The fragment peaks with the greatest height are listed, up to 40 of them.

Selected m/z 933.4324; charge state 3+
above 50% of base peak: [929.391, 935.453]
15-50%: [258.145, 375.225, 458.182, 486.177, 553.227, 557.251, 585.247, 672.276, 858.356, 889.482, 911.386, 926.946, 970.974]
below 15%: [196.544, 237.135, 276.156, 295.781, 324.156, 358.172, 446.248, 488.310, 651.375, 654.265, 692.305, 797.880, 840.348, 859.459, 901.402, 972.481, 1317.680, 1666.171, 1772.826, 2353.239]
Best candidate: TSC[Carbamidomethyl]HVSWAPPENDGGSQVTHYIVEK (0.99)
Modified residues: carbamidomethylation on C3; Elemental formula: C121H180N34O41S; Matched intensity: 88%; Bond coverage: 12 of 24; From protein: Titin (Ttn, A2ASS6); Position in protein: 20502-20526
Matched peaks: 935.453: y17²⁺; 929.391: b8; 585.247: b5; 926.946: y17-NH3²⁺; 557.251: a5; 258.145: y2-H2O; 458.182: a4; 486.177: b4; 911.386: b8-H2O; 553.227: int(PPEND); 889.482: y7; 858.356: b7; 375.225: y3; 672.276: b6; 970.974: y18²⁺; 276.156: y2; 651.375: y5; 840.348: b7-H2O; 1317.680: y12; 237.135: int(HV); 1772.826: y16; 654.265: b6-H2O; 488.310: y4; 324.156: int(PPE); 901.402: a8

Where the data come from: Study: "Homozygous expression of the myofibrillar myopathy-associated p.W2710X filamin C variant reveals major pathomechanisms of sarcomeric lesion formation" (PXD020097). Sample source (organism): Mus musculus. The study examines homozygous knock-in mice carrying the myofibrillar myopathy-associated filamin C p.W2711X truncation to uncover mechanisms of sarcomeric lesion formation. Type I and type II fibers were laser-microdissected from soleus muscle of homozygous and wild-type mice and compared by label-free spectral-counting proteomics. The sample: material: soleus muscle fiber sarcoplasm, laser-microdissected; extract: tryptic digest. The sample was digested using trypsin. Mass spectrometer used: Q Exactive.